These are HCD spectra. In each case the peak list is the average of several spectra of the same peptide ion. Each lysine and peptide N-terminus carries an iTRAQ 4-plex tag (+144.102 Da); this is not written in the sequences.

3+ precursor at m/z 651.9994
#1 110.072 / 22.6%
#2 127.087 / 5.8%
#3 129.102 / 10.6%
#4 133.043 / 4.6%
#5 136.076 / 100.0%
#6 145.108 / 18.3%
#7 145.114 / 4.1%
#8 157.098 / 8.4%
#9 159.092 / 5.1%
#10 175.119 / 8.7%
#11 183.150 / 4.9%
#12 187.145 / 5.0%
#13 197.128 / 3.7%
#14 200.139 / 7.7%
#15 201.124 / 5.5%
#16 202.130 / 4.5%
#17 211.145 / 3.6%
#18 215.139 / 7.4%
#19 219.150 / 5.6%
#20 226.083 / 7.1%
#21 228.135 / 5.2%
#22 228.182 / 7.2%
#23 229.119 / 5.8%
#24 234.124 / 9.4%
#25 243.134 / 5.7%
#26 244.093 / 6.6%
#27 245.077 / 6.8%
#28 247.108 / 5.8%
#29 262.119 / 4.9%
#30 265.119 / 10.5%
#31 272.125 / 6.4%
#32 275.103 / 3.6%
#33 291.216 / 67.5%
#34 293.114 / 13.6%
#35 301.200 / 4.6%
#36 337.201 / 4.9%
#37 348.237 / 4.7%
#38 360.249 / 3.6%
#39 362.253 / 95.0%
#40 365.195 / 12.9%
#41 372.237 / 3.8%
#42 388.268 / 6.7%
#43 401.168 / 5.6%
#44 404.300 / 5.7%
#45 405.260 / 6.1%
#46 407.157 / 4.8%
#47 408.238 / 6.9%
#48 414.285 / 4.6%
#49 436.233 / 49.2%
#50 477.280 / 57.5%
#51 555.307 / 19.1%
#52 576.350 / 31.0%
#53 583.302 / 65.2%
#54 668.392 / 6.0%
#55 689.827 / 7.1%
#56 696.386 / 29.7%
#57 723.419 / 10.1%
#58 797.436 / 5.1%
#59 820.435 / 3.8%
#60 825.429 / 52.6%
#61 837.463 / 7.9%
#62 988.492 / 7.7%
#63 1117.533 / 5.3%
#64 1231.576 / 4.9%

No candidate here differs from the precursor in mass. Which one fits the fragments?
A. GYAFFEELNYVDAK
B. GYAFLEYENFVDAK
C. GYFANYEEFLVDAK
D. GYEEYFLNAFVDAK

The answer is B, GYAFLEYENFVDAK.

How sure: confident, 99%
Interpreted peaks: imm. Y 136.076, whole tag 145.108, b1 202.130, internal-LE-CO 215.139, internal-EN-H2O 226.083, internal-NF-CO 234.124, internal-LE 243.134, internal-EN 244.093, internal-NF 262.119, internal-EY-CO 265.119, internal-EY-H2O 275.103, y1 291.216, internal-EY 293.114, a2 337.201, y2 362.253, b2 365.195, internal-YEN 407.157, a3 408.238, b3 436.233, y3 477.280, a4 555.307, y4 576.350, b4 583.302, a5 668.392, b5 696.386, y5 723.419, a6 797.436, y6-NH3 820.435, b6 825.429, y6 837.463, b7 988.492, b8 1117.533, b9 1231.576